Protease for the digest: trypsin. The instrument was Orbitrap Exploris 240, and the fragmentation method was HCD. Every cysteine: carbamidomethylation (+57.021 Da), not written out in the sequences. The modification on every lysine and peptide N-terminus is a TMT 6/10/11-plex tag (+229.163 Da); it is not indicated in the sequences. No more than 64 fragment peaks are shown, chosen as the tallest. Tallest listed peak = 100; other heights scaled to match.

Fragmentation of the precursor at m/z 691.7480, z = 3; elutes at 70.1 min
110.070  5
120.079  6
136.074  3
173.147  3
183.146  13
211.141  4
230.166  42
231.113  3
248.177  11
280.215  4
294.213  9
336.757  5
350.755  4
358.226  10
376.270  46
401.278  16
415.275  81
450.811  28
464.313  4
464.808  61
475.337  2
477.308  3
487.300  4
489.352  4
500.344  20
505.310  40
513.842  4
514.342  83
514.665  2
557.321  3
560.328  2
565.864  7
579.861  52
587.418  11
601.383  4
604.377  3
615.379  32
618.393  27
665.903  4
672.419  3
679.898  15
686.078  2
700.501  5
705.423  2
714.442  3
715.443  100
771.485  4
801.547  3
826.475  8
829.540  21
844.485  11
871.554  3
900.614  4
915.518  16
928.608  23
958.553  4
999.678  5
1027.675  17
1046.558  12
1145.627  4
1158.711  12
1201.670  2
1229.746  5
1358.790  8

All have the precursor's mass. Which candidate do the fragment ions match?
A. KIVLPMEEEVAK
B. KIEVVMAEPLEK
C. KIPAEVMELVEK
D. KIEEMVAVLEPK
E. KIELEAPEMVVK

Final answer: B, KIEVVMAEPLEK. b and y ions matched in the spectrum: 5 for A, 25 for B, 7 for C, 11 for D and 8 for E.

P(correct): 99%
Fragment matches: {"376.270": "y1 +K", "505.310": "y2 +E", "618.393": "y3 +L", "715.443": "y4 +P", "358.226": "y4(2+)", "844.485": "y5 +E", "915.518": "y6 +A", "1046.558": "y7 +M", "1145.627": "y8 +V", "587.418": "b1 +K", "294.213": "b1(2+)", "700.501": "b2 +I", "350.755": "b2(2+)", "829.540": "b3 +E", "415.275": "b3(2+)", "928.608": "b4 +V", "464.808": "b4(2+)", "1027.675": "b5 +V", "514.342": "b5(2+)", "1158.711": "b6 +M", "579.861": "b6(2+)", "1229.746": "b7 +A", "615.379": "b7(2+)", "1358.790": "b8 +E", "679.898": "b8(2+)", "487.300": "y2-18", "826.475": "y5-18", "801.547": "a3", "900.614": "a4", "999.678": "a5", "686.078": "precursor-17(3+)", "183.146": "internal PL-28", "211.141": "internal PL", "231.113": "internal VM", "230.166": "intact tag"}